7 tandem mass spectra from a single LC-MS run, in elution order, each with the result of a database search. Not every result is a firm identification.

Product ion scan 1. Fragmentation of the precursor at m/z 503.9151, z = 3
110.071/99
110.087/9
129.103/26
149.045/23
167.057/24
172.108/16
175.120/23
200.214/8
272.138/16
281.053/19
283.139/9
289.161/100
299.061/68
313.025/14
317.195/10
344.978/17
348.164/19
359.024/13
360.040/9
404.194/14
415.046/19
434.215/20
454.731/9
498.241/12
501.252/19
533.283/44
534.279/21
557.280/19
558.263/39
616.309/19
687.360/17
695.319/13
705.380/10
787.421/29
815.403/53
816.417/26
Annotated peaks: 175.120 is y1 +R, 289.161 is y2 +N, 404.194 is y3 +N(deam), 558.263 is y5 +GP, 695.319 is y6 +H, 348.164 is y6++, 434.215 is b3 +RNY, 533.283 is b4 +V, 687.360 is b6 +PG, 815.403 is b7 +Q, 272.138 is y2-NH3, 787.421 is a7, 498.241 is p-NH3+++, 283.139 is internal-PGQ, 110.071 is immonium H
Candidate peptides:
#1 RNYVPGQHGPN(deam)NR 98%

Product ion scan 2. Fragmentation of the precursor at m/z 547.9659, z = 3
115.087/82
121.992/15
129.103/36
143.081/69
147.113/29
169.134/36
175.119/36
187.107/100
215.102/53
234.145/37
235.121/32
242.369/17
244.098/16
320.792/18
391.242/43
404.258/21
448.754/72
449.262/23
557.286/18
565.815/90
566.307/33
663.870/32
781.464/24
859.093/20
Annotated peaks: 175.119 is y1 +R, 781.464 is y7, 391.242 is y7++, 448.754 is y8++ +N(deam), 565.815 is y10++ +PH, 663.870 is y12++ +PV, 215.102 is b2 +DV, 187.107 is a2, 235.121 is internal-PH
Candidate peptides:
#1 DVTPVPHN(deam)GARPPKR 90%

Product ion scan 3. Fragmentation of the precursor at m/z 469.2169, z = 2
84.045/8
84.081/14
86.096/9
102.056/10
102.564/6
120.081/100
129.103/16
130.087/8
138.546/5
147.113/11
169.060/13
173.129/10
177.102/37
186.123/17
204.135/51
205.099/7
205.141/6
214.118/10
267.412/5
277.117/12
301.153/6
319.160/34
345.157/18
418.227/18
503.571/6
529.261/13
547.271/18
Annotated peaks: 147.113 is y1 +K, 204.135 is y2 +G, 319.160 is y3 +N(deam), 418.227 is y4 +V, 547.271 is y5 +E, 129.103 is y1-H2O, 130.087 is y1-NH3, 186.123 is y2-H2O, 529.261 is y5-H2O, 169.060 is b2-H2O, 102.056 is a1, 277.117 is internal-FE, 84.045 is immonium E-H2O, 84.081 is immonium K-NH3, 120.081 is immonium F, 205.141 is y2 isotope
Candidate peptides:
#1 EGGFEVN(deam)GK 99%

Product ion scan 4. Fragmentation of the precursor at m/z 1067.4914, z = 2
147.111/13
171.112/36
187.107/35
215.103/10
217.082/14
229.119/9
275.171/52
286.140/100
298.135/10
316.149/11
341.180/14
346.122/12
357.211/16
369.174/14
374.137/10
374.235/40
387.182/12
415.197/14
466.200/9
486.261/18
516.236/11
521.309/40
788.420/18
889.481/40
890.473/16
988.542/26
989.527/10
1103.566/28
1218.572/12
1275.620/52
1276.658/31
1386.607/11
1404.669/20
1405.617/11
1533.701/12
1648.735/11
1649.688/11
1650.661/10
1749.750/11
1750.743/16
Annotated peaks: 147.111 is y1 +K, 275.171 is y3 +GA, 374.235 is y4 +V, 521.309 is y5 +F, 788.420 is y8 +N(-nh3)GI, 889.481 is y9 +T, 988.542 is y10 +V, 1103.566 is y11 +D, 1275.620 is y13 +GD, 1404.669 is y14 +E, 1533.701 is y15 +E, 1648.735 is y16 +D, 1749.750 is y17 +T, 171.112 is b2 +GL, 286.140 is b3 +D, 486.261 is b5 +VT, 357.211 is y4-NH3, 187.107 is internal-DV-CO, 215.103 is internal-DV, 217.082 is internal-TD, 229.119 is internal-LD, 316.149 is internal-DVT, 346.122 is internal-TDE, 369.174 is internal-TN(-nh3)GI, 415.197 is internal-N(-nh3)GIF, 1750.743 is y17 isotope
Candidate peptides:
#1 GLDVTDEEGDDVTN(-nh3)GIFVGAK 70%

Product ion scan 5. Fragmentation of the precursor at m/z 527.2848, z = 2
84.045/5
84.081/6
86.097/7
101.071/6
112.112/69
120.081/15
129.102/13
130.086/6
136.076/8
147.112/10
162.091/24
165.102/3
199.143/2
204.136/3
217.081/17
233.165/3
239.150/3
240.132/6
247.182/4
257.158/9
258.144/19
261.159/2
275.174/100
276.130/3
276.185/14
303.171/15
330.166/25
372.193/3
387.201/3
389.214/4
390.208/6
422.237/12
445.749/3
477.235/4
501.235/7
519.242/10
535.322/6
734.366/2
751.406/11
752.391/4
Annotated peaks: 147.112 is y1 +K, 275.174 is y2 +Q, 422.237 is y3 +F, 535.322 is y4 +L, 751.406 is y6 +SE, 303.171 is b2 +(+26)-YL, 390.208 is b3 +S, 519.242 is b4 +E, 129.102 is y1-H2O, 130.086 is y1-NH3, 258.144 is y2-NH3, 734.366 is y6-NH3, 372.193 is b3-H2O, 501.235 is b4-H2O, 162.091 is a1, 217.081 is internal-SE, 233.165 is internal-LF-CO, 261.159 is internal-LF, 330.166 is internal-LSE, 477.235 is internal-SELF, 84.045 is immonium E-H2O, 84.081 is immonium K-NH3, 86.097 is immonium L/I, 101.071 is immonium Q, 120.081 is immonium F, 136.076 is immonium Y
Candidate peptides:
#1 (+26)-YLSELFQK 90%

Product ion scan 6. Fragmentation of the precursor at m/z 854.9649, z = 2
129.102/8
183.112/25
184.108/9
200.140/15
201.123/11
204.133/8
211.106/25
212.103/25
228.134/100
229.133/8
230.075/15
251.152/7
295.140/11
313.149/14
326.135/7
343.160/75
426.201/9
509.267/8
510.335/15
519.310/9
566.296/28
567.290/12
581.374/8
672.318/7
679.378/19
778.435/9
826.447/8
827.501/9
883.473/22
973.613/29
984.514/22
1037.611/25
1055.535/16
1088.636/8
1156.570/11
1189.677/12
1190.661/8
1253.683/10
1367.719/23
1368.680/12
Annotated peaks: 204.133 is y2 +GK, 509.267 is y5 +GFT, 566.296 is y6 +G, 679.378 is y7 +I, 826.447 is y8 +F, 883.473 is y9 +G, 984.514 is y10 +T, 1055.535 is y11 +A, 1367.719 is y14 +PNT, 228.134 is b2 +LN, 129.102 is y1-H2O, 211.106 is b2-NH3, 200.140 is a2, 184.108 is internal-PN-CO, 212.103 is internal-PN, 295.140 is internal-PNT-H2O, 313.149 is internal-PNT
Candidate peptides:
#1 LNIPNTATGFIGGFTGK isolated at M+1 60%
#2 LNIPN(deam)TATGFIGGFTGK 30%

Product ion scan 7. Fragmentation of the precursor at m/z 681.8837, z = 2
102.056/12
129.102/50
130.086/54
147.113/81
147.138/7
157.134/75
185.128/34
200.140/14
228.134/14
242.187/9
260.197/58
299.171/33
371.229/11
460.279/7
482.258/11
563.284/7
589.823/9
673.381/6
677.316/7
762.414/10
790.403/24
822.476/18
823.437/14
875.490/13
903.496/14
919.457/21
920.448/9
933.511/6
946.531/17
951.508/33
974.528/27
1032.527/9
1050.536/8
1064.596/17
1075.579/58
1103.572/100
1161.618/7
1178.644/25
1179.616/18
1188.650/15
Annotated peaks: 147.113 is y1 +K, 260.197 is y2 +I, 460.279 is y4 +AE, 951.508 is y8, 1064.596 is y9 +I, 1178.644 is y10 +N, 589.823 is y10++, 185.128 is b2 +AL, 299.171 is b3 +N, 563.284 is b5 +IE(na), 677.316 is b6 +N, 790.403 is b7 +I, 903.496 is b8 +I, 974.528 is b9 +A, 1103.572 is b10 +E, 129.102 is y1-H2O, 130.086 is y1-NH3, 242.187 is y2-H2O, 371.229 is y3-H2O, 933.511 is y8-H2O, 1161.618 is y10-NH3, 157.134 is a2, 762.414 is a7, 875.490 is a8, 946.531 is a9, 1075.579 is a10, 673.381 is p-NH3++, 200.140 is internal-LN-CO, 228.134 is internal-LN, 102.056 is immonium E
Candidate peptides:
#1 ALNIENIIAEIK and a sodium ion in place of a proton (+21.982 Da), position not fixed by the fragments 90%

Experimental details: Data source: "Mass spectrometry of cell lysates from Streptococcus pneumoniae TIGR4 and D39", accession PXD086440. Species in the dataset: Streptococcus pneumoniae TIGR4 and Streptococcus pneumoniae D39. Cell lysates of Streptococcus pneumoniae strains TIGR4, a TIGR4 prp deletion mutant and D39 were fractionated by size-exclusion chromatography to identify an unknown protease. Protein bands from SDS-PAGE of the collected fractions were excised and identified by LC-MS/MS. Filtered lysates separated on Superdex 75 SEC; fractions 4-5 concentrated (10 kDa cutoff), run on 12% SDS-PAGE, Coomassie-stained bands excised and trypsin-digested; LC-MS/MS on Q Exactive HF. Sample details: strain: D39; genotype: wild type; material: cell lysate; extract: size-exclusion fractions 4-5, >10 kDa, SDS-PAGE band. Protease used: trypsin. Spectra were acquired by HCD fragmentation; the instrument was Q Exactive HF.